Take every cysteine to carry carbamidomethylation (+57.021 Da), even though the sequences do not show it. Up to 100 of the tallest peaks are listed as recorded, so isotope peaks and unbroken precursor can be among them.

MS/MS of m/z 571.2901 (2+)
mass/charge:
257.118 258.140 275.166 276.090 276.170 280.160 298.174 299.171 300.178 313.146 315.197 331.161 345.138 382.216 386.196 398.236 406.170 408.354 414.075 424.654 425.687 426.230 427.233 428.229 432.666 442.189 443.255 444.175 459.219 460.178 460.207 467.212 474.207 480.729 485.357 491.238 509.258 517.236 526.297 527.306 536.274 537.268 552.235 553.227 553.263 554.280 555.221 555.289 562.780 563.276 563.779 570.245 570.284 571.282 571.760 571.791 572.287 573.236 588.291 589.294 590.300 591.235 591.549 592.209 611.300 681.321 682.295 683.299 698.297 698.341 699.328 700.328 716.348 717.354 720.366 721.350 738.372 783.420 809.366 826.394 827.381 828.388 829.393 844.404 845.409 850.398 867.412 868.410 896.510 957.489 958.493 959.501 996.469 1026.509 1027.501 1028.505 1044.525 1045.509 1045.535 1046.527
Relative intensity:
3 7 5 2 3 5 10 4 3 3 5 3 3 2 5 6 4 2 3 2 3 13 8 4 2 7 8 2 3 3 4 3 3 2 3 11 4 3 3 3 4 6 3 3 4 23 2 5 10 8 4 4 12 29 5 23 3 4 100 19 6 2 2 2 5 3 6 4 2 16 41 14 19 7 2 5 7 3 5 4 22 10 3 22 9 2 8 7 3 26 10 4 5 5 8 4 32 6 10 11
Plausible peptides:
* PSLQQPSEQK, 99%
Monoisotopic mass: 1140.5775 Da; Matched intensity: 69%; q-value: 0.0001; Neutral mass: 1140.566 Da; Cleavage: one end was not made by the enzyme
Interpreted peaks: 275.166 (y2) | 491.238 (y4) | 588.291 (y5) | 716.348 (y6) | 844.404 (y7) | 957.489 (y8) | 1044.525 (y9) | 298.174 (b3) | 426.230 (b4) | 554.280 (b5) | 738.372 (b7) | 867.412 (b8) | 258.140 (y2-NH3) | 386.196 (y3-H2O) | 474.207 (y4-NH3) | 698.341 (y6-H2O) | 699.328 (y6-NH3) | 826.394 (y7-H2O) | 827.381 (y7-NH3) | 1026.509 (y9-H2O) | 1027.501 (y9-NH3) | 280.160 (b3-H2O) | 536.274 (b5-H2O) | 537.268 (b5-NH3) | 720.366 (b7-H2O) | 721.350 (b7-NH3) | 850.398 (b8-NH3) | 398.236 (a4) | 562.780 (p-NH3(2+)) | 313.146 (int(QPS)) | 345.138 (int(SEQ)) | 442.189 (int(QPSE)) | 427.233 (b4 M+1) | 555.289 (b5 M+1) | 589.294 (y5 M+1) | 590.300 (y5 M+2) | 700.328 (y6-NH3 M+1) | 717.354 (y6 M+1) | 828.388 (y7-NH3 M+1) | 829.393 (y7-NH3 M+2) | 845.409 (y7 M+1) | 868.410 (b8 M+1) | 958.493 (y8 M+1) | 959.501 (y8 M+2) | 1028.505 (y9-NH3 M+1) | 1045.535 (y9 M+1)

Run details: Sample details: organism: Macaca fascicularis; material: sperm. Digestion protease: trypsin. Mass spectrometer used: timsTOF Pro.